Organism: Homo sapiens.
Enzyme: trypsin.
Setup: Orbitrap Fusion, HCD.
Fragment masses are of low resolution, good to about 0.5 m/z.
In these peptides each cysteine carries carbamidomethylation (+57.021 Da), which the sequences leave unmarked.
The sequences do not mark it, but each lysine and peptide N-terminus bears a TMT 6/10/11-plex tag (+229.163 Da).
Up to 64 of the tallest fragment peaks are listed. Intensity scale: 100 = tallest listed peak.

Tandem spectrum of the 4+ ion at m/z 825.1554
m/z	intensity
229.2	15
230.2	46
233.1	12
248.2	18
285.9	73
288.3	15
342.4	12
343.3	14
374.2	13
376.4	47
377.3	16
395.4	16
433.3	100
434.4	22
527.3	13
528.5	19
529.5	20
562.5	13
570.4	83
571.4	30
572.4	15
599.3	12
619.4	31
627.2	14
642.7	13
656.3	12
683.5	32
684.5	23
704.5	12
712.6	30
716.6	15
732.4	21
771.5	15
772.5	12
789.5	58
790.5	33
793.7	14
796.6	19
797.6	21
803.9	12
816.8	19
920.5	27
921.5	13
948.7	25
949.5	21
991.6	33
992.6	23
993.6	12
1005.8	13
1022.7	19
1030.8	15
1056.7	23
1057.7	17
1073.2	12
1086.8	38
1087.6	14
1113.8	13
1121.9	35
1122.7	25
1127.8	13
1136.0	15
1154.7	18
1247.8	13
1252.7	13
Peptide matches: {"GSGMGLGMAYSNCQHDFQAPYLLHGK": "confident, 99%"}
PTMs: only the fixed ones
Formula: C139[13C]8H223N37[15N]2O41S3
Intensity explained: 57%
Species: Homo sapiens
Precursor neutral mass: 3296.592 Da
Specificity: one end was not made by the enzyme
Residues the ladder does not order: G1-S2, G3-M4, Y10-D16, F17-Q18, P20-Y21
Labelled peaks:
y1 376.4
y2 433.3
y3 570.4
y3 2+ 285.9
y4 683.5
y4 2+ 342.4
y5 796.6
y7 1056.7
y8 1127.8
b2 374.2
b4 562.5
b5 619.4
b6 732.4
b7 789.5
b8 920.5
b9 991.6
b16 2+ 948.7
b19 2+ 1121.9
b7-H2O 771.5
a6 704.5
y1 isotope 377.3
y2 isotope 434.4
y3 isotope 571.4
b7 isotope 790.5
b8 isotope 921.5
b9 isotope 992.6
y7 isotope 1057.7